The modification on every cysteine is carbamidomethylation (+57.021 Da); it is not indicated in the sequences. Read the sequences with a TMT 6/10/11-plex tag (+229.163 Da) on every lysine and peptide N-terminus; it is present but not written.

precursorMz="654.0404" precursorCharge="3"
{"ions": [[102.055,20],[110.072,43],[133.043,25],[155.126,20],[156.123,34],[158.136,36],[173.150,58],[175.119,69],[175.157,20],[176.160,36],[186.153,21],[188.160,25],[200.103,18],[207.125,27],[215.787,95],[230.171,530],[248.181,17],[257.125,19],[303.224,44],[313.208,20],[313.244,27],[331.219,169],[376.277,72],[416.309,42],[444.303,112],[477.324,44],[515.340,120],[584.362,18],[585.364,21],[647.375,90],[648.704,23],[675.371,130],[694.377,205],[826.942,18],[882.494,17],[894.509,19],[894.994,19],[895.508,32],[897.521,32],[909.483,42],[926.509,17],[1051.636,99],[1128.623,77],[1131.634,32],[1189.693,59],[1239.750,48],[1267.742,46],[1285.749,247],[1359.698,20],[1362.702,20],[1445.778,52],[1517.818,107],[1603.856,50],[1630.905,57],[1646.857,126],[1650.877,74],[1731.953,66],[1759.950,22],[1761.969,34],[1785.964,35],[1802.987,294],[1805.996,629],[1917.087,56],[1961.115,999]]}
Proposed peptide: TIACPHKGCTK
Confidence: 99%
Other candidates: -
Modifications: only the fixed ones | Molecular formula: C76[13C]12H149N20[15N]3O22S2 | Calculated mass: 1959.1003 Da | Precursor mass error: -0.5 ppm | Bond coverage: 8 of 10 | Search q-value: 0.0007 | Protein match: Transcriptional repressor protein YY1 (YY1, P25490) | Location: 295-305 | Taxon: Homo sapiens | Order taken from the database: P5-H6, G8-C9
Annotated peaks: [(230.171, "tag ion"), (1285.749, "y7"), (694.377, "y4"), (331.219, "b1"), (675.371, "b4"), (515.340, "b3"), (444.303, "b2"), (1051.636, "y5"), (647.375, "a4"), (376.277, "y1"), (1445.778, "y8"), (1267.742, "y7-H2O"), (303.224, "a1"), (477.324, "y2"), (110.072, "imm. H"), (416.309, "a2"), (909.483, "b6"), (133.043, "imm. C(cam)")]

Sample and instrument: Origin (species): Homo sapiens. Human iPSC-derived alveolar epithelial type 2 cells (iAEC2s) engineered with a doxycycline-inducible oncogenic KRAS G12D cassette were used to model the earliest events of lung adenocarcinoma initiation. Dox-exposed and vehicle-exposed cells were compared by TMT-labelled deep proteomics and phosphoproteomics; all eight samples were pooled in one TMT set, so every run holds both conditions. The digestion used trypsin. MS used: Q Exactive HF-X. Note that fragments of known charge are reported as if singly charged.